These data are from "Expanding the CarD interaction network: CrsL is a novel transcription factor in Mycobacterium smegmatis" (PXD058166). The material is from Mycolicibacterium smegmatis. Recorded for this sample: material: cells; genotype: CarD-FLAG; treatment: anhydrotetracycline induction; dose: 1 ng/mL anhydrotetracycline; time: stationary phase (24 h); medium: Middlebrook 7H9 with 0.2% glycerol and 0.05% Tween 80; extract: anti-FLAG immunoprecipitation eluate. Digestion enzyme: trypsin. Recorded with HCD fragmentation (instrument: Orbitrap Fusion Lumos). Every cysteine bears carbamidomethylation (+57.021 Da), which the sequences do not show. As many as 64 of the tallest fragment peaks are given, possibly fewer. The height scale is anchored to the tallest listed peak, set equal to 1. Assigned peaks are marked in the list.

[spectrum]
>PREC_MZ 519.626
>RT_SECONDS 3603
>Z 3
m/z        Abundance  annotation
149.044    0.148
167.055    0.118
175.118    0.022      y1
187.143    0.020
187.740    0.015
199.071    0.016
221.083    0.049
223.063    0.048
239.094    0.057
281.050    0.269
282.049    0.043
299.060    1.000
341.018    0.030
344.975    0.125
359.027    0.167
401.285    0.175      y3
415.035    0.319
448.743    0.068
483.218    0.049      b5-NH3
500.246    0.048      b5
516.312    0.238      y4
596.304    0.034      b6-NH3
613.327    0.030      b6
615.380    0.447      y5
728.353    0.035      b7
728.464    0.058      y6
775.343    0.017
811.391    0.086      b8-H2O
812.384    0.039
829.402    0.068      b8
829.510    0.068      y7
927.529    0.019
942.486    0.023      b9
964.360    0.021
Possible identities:
- DKAANLDTIVDLLR | very high, 99%
Formula: C67H117N19O23
Theoretical neutral mass: 1555.8570 Da
Explained intensity: 35%
Bonds covered: 8 of 13
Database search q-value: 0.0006
From protein: Nitrilase/cyanide hydratase and apolipoprotein N-acyltransferase (MSMEG_3347, A0QXL6)
Residues: 15-28
Organism: Mycolicibacterium smegmatis
Observed mass: 1555.856 Da
Termini: one end was not made by the enzyme